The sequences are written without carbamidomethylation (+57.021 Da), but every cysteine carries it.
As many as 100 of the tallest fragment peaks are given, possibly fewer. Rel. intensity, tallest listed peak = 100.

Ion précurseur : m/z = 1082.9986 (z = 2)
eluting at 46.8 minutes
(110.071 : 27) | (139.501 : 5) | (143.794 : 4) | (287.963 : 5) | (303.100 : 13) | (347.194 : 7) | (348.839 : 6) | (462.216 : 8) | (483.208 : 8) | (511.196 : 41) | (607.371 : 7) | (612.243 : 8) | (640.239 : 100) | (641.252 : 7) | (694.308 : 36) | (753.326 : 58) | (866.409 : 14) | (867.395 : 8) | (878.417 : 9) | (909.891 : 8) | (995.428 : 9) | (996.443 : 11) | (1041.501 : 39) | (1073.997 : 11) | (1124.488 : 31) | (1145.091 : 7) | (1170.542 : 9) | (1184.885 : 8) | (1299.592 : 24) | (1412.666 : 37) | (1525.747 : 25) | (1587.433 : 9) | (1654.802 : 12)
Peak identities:
y3+ +AEK 347.194
y4+ +D 462.216
y6+ +TM 694.308
y9+ +PHI 1041.501
y10+ +E 1170.542
y11+ +E 1299.592
y12+ +I 1412.666
y13+ +I 1525.747
y14+ +E 1654.802
b2+ +(ac)-ME 303.100
b4+ +AH 511.196
b5+ +E 640.239
b6+ +I 753.326
b7+ +I 866.409
b9+ +EE 1124.488
b15++ 909.891
a5+ 612.243
precursor-H2O++ 1073.997
imm. H 110.071
Proposed peptides:
- (ac)-MEAHEIIEEPHITMDAEK (almost certain)
Molecular formula: C92H145N23O33S2; Calculated monoisotopic mass: 2163.9817 Da; Error: +0.5 ppm; Intensity explained: 83%; Bonds covered: 10 of 17; Protein match: Protein FAM221B (FAM221B, A6H8Z2); Protein's organism: Homo sapiens; Precursor neutral mass: 2163.983 Da; Residues the ladder does not order: M1-E2, A3-H4, P10-I12, T13-M14, A16-K18

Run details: Material from Homo sapiens was analysed. Proteins were subjected to digestion with trypsin. Fragmentation method: HCD.